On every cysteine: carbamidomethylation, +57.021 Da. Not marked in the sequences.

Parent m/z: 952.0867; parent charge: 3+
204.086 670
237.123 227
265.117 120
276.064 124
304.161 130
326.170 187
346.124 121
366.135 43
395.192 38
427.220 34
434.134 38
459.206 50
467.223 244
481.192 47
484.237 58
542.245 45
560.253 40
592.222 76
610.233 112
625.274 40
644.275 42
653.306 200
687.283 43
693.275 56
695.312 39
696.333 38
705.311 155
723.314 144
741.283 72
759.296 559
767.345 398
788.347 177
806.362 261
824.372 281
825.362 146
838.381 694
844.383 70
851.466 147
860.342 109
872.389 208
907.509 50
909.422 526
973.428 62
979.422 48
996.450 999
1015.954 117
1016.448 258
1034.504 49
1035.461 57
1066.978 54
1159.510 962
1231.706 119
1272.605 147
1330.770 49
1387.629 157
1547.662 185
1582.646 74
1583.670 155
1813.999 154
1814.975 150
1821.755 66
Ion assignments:
| m/z | ion |
|---|---|
| 304.161 | y2 +ER |
| 467.223 | y3 +Y |
| 653.306 | y4 +W |
| 767.345 | y5 +N |
| 838.381 | y6 +A |
| 909.422 | y7 +A |
| 996.450 | y8 +S |
| 1159.510 | y9 +Y |
| 1272.605 | y10 +I |
| 1387.629 | y11 +D |
| 1547.662 | y12 +C |
| 1015.954 | y17++ |
| 265.117 | b2 +TY |
| 481.192 | b4 +TD |
| 610.233 | b5 +E |
| 723.314 | b6 +L |
| 824.372 | b7 +T |
| 1034.504 | b9 +PI |
| 1582.646 | b14 |
| 979.422 | y8-NH3 |
| 592.222 | b5-H2O |
| 705.311 | b6-H2O |
| 806.362 | b7-H2O |
| 237.123 | a2 |
| 276.064 | int(CD) |
| 326.170 | int(PID) |
| 346.124 | int(TDE) |
| 427.220 | int(TPID) |
| 434.134 | int(DSAC) |
| 459.206 | int(TDEL) |
| 484.237 | int(PIDSA) |
| 1016.448 | y17++ 13C |
Putative peptide: TYTDELTPIDSACDIYSAANWYER (very strong)
Modified residues: only the fixed ones
Theoretical neutral mass: 2853.2440 Da
Explained intensity: 67%
Protein: NADH dehydrogenase [ubiquinone] iron-sulfur protein 3, mitochondrial (NEZAVI_LOCUS6418, A0A9P0MIA1)
Location: 58-81
Species: Nezara viridula
Measured neutral mass: 2853.238 Da
Residues the ladder does not order: T1-Y2, T3-D4, P8-I9, D10-A12, E23-R24

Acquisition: The sample was prepared from Nezara viridula. Sample details: material: salivary glands; sex and stage: mature female; extract: soluble protein extract, trypsin digest. Digestion protease: trypsin. Instrument of acquisition: Q Exactive Plus.